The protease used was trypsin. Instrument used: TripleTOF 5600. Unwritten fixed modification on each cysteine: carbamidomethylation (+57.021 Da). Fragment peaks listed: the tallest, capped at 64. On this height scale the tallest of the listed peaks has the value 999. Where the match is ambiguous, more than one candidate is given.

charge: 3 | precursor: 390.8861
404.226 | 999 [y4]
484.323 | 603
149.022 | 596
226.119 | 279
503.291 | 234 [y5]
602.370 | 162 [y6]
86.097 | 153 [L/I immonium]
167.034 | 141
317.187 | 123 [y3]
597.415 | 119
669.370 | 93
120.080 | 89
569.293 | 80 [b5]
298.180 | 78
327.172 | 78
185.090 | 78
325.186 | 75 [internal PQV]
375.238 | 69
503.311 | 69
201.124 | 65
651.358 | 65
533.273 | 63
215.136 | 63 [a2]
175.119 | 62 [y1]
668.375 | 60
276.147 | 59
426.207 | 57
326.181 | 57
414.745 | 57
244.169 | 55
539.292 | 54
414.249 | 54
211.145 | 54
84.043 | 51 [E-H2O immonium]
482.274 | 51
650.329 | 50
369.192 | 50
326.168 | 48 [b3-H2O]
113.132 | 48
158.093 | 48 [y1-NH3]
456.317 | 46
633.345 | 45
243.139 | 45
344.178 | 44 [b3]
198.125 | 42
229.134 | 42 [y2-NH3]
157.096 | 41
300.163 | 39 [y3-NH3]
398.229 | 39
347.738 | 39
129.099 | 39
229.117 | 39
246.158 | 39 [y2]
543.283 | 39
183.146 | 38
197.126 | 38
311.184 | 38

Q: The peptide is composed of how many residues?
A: 11 residues long.

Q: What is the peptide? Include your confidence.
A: ELTPQVVSAAR (confidence 99%)

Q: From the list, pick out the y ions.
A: y1, y2, y3, y4, y5 and y6.

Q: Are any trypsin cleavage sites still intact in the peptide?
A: No site was missed.